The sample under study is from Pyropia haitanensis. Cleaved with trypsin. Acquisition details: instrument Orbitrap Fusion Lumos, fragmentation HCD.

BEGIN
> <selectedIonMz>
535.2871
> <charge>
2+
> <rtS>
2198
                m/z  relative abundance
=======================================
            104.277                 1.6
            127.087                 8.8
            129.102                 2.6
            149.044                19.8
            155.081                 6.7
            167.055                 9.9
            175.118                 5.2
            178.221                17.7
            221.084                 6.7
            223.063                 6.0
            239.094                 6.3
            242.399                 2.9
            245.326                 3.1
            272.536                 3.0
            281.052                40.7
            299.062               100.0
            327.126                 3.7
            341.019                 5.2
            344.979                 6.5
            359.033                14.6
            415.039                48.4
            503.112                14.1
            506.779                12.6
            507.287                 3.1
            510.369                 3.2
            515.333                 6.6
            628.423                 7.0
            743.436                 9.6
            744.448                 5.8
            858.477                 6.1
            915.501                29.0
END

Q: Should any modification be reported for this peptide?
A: Nope.

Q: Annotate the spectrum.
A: 127.087 (a2), 155.081 (b2), 175.118 (y1), 327.126 (b4), 506.779 (y9²⁺), 515.333 (y4), 628.423 (y5), 743.436 (y6), 858.477 (y7), 915.501 (y8)

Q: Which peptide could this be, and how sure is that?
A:
- GPGDDLNLLR	confident

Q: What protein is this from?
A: Uncharacterized protein (I4F81_004734, A0ACC3BX50, Pyropia yezoensis), residues 189 to 198.

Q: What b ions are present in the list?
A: b2 and b4.

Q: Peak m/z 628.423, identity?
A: The signal at m/z 628.423 is annotated y5: the last 5 residues (LNLLR), charge 1+.